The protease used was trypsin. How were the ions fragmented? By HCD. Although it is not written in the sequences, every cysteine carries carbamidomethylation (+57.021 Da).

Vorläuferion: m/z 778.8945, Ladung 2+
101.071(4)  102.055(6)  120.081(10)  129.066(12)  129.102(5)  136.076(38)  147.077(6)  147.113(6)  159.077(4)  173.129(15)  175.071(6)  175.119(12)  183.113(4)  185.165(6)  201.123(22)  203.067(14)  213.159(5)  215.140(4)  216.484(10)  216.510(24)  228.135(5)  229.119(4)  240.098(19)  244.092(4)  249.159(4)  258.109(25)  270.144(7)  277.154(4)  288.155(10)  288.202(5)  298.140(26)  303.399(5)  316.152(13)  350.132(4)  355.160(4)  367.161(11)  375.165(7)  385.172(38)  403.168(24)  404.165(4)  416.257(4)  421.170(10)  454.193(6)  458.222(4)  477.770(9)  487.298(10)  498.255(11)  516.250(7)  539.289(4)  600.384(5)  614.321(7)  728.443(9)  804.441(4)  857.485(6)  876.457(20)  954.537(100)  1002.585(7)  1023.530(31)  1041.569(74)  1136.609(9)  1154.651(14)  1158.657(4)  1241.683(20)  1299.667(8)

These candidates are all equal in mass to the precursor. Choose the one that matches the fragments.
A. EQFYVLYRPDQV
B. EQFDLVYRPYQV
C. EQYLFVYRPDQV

Choice C (EQYLFVYRPDQV). Matches (b and y ions) = 4 for A, 2 for B and 8 for C.

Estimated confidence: 99%
Fragment ions: {"101.071": "Imm-Q", "102.055": "a1", "120.081": "Imm-F", "136.076": "Imm-Y", "228.135": "y2-H2O", "229.119": "y2-NH3", "240.098": "b2-H2O", "258.109": "b2", "421.170": "b3", "458.222": "y4", "516.250": "b4-H2O", "614.321": "y5", "876.457": "y7", "1023.530": "y8", "1136.609": "y9", "1299.667": "y10"}